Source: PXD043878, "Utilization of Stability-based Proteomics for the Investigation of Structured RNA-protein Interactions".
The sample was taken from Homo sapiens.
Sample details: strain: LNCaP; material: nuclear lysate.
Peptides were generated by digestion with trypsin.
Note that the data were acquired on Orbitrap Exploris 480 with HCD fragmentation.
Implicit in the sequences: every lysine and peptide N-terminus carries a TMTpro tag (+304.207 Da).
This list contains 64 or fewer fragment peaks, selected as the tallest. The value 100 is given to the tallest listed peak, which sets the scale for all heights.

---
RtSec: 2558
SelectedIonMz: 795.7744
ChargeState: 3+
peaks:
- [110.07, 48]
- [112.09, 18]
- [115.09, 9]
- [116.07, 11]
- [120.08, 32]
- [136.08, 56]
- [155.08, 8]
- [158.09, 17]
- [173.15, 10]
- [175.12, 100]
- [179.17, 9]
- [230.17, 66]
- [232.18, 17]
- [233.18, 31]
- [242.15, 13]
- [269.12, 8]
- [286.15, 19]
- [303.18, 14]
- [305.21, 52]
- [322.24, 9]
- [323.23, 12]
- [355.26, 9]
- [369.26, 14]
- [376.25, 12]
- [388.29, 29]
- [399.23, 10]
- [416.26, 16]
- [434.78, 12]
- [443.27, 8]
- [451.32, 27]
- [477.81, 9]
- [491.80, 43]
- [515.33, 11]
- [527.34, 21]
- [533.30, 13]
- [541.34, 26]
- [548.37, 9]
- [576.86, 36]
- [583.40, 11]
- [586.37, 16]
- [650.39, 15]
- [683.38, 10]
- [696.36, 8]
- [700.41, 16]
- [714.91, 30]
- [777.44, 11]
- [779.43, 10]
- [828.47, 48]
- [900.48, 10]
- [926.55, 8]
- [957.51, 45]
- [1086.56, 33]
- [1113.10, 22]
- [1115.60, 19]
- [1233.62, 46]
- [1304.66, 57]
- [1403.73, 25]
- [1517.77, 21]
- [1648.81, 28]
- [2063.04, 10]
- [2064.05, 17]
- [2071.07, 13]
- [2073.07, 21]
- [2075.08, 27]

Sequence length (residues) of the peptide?
15 residues long.

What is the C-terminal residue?
R (arginine).

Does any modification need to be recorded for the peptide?
Nope.

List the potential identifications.
KMNVAFEEQNAVLQR (99%)

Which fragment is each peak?
y1	175.12
y11	1304.66
cleaved tag	305.21
y7	828.47
y10	1233.62
y8	957.51
b3++	491.80
b5++	576.86
y9	1086.56
imm. F	120.08
b7++	714.91
y14	1648.81
b4++	541.34
y12	1403.73
y13	1517.77
y2-NH3	286.15
imm. R-NH3	112.09
y1-NH3	158.09
y5	586.37
y3	416.26
y6	700.41
b6++	650.39
b1++	369.26
y2	303.18
int(LQ)	242.15
b2++	434.78
y4	515.33
y6-NH3	683.38
b8++	779.43
y3-NH3	399.23
b10++	900.48

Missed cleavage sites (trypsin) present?
The peptide has 1, after K1.

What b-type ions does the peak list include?
b1, b2, b3, b4, b5, b6, b7, b8 and b10.